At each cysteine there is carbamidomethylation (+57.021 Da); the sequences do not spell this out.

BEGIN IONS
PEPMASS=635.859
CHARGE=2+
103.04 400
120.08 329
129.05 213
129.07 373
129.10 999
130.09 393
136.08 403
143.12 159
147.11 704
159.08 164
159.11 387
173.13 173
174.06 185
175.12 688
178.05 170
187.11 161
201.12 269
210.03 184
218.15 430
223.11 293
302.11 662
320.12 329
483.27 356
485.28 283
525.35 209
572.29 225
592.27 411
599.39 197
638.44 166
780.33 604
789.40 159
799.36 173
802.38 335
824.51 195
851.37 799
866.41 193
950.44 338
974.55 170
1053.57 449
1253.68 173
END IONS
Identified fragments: y1 (147.11), y2 (218.15), b5 (525.35), b6 (638.44), b10 (1053.57), y1-H2O (129.10), y1-NH3 (130.09), y2-NH3 (201.12)
First choice: RAALILADNDAK
Certainty: strong
Matched intensity: 27% | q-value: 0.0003 | From protein: CDP-diacylglycerol--inositol 3-phosphatidyltransferase (PIS1, P06197) | Position in protein: 200-211 | Residues the ladder does not order: R1-I5, A7-D10

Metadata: Organisms in this study: Chlamydomonas reinhardtii and Saccharomyces cerevisiae. The peptides come from proteins digested with trypsin. The data come from Q Exactive HF. Fragment m/z values are singly charged equivalents where a charge could be assigned, and as recorded otherwise.